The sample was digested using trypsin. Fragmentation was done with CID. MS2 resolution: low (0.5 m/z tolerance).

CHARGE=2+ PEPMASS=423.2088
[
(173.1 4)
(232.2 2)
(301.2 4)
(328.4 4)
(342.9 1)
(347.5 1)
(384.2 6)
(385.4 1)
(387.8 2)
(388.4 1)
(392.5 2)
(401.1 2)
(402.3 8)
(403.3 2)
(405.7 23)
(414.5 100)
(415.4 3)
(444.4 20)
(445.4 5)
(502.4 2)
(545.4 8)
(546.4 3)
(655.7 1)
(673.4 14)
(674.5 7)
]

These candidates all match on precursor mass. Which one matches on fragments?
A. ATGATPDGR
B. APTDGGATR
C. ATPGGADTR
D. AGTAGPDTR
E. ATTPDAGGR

A

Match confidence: 99%
Matched peaks: 232.2 (y2); 444.4 (y4); 545.4 (y5); 673.4 (y7); 173.1 (b2); 301.2 (b4); 402.3 (b5); 328.4 (y7-H2O²⁺); 384.2 (b5-H2O); 414.5 (parent-H2O²⁺); 403.3 (b5 isotope); 445.4 (y4 isotope); 546.4 (y5 isotope); 674.5 (y7 isotope)